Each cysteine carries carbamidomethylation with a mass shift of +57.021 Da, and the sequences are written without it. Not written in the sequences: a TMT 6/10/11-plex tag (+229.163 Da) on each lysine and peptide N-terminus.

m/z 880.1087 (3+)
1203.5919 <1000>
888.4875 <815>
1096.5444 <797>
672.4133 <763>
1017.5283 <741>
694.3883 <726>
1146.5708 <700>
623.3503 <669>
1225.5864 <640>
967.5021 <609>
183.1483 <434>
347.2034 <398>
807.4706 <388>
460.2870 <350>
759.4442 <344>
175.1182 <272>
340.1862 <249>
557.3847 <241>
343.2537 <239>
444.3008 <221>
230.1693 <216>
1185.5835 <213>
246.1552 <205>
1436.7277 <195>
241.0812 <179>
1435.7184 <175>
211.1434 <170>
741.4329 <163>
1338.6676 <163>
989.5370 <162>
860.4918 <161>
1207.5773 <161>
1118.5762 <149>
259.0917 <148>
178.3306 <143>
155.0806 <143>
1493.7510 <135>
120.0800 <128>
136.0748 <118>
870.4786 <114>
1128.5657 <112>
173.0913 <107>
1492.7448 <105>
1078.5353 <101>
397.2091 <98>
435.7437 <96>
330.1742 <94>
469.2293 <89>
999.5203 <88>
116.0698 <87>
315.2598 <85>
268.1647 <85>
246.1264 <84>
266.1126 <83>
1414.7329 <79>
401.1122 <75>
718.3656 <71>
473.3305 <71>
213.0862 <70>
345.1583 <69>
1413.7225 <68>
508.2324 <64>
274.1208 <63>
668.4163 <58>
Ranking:
#1 LTLDSEEEGPLEECLAYLTAR: confident
Share of listed intensity explained: 94%
Cleavages seen: 20 of 20
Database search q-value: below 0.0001
Protein's organism: Homo sapiens
Order not shown by the fragments: none
Interpreted peaks:
- imm Y, 136.0748
- GP internal, 155.0806
- TA internal, 173.0913
- y1+, 175.1182
- PL-CO internal, 183.1483
- PL internal, 211.1434
- intact tag, 230.1693
- EE-H2O internal, 241.0812
- CL-CO internal, 246.1264
- y2+, 246.1552
- EE internal, 259.0917
- GPL internal, 268.1647
- CL internal, 274.1208
- a1+, 315.2598
- y3-NH3+, 330.1742
- PLE internal, 340.1862
- b1+, 343.2537
- CLA internal, 345.1583
- y3+, 347.2034
- EGPL internal, 397.2091
- b2+, 444.3008
- y4+, 460.2870
- PLEE internal, 469.2293
- b3+, 557.3847
- y5+, 623.3503
- b4+, 672.4133
- y6+, 694.3883
- y12++, 718.3656
- b5-H2O+, 741.4329
- b5+, 759.4442
- y7+, 807.4706
- a6+, 860.4918
- b6-H2O+, 870.4786
- b6+, 888.4875
- y8+, 967.5021
- a7+, 989.5370
- b7-H2O+, 999.5203
- b7+, 1017.5283
- y9-H2O+, 1078.5353
- y9+, 1096.5444
- a8+, 1118.5762
- b8-H2O+, 1128.5657
- b8+, 1146.5708
- b9-H2O+, 1185.5835
- b9+, 1203.5919
- y10-H2O+, 1207.5773
- y10+, 1225.5864
- y11+, 1338.6676
- b11+, 1413.7225
- b11+ isotope, 1414.7329
- y12+, 1435.7184
- y12+ isotope, 1436.7277
- y13+, 1492.7448
- y13+ isotope, 1493.7510

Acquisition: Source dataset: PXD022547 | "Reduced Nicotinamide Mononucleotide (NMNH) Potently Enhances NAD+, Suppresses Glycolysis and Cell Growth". The analysed material came from Homo sapiens. Conditions of this sample: material: cultured cells. Cleaved with trypsin. Instrument: Orbitrap Fusion Lumos, HCD.